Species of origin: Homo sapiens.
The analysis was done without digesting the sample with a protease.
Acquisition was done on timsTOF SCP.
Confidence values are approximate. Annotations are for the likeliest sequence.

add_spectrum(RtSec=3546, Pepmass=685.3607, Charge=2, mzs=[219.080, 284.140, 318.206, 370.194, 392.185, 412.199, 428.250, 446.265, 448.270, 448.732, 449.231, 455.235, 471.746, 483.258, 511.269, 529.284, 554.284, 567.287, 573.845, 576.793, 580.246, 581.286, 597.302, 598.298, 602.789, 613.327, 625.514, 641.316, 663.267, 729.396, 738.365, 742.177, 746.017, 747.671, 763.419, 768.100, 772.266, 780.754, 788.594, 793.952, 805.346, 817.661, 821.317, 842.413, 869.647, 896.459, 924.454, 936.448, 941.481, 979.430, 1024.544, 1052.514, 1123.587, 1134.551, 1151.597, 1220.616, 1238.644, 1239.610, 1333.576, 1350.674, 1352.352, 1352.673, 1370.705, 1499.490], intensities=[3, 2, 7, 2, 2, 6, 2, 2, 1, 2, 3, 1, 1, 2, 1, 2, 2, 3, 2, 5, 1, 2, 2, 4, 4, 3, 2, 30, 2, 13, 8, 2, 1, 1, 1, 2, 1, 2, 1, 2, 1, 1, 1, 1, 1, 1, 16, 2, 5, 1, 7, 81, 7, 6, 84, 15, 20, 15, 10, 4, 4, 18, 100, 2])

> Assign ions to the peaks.
- y3 +VSL, 318.21
- y4 +Q, 446.27
- y6 +PW, 729.40
- b4, 455.24
- b5 +W, 641.32
- b6 +P, 738.37
- b7 +W, 924.45
- b8 +Q, 1052.51
- b9 +V, 1151.60
- b10 +S, 1238.64
- y4-H2O, 428.25
- b9-NH3, 1134.55
- b9-H2O^2, 567.29
- b10-H2O, 1220.62
- a5, 613.33
- a7, 896.46
- a9, 1123.59
- internal WP, 284.14
- internal PWQ, 412.20
- internal PWQV, 511.27
- internal PWQVS, 598.30

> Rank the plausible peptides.
RPNSWPWQVSL
Confidence in the match: high